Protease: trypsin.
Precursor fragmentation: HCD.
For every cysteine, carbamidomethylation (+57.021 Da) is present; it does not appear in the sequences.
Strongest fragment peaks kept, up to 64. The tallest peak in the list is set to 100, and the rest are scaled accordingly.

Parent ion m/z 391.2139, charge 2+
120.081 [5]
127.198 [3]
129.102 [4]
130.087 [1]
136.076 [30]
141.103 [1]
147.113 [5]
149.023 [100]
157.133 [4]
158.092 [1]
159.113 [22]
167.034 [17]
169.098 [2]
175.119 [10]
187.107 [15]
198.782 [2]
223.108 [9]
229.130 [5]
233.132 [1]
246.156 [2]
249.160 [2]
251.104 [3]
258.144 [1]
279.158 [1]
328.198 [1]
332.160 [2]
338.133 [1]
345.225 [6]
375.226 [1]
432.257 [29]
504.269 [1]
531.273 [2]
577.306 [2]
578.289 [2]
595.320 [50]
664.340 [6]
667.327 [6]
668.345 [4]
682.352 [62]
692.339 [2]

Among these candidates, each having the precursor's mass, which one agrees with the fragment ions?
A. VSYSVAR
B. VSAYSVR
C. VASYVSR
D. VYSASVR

A, peptide VSYSVAR.

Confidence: 99%
Ions assigned: [(682.352, "y6"), (595.320, "y5"), (136.076, "immonium Y"), (432.257, "y4"), (159.113, "a2"), (187.107, "b2"), (175.119, "y1"), (223.108, "int. SY-28"), (664.340, "y6-18"), (345.225, "y3"), (229.130, "y2-17"), (251.104, "int. SY"), (246.156, "y2"), (577.306, "y5-18"), (169.098, "b2-18"), (332.160, "b3-18"), (578.289, "y5-17"), (258.144, "int. SVA"), (158.092, "y1-17"), (338.133, "int. SYS"), (328.198, "y3-17")]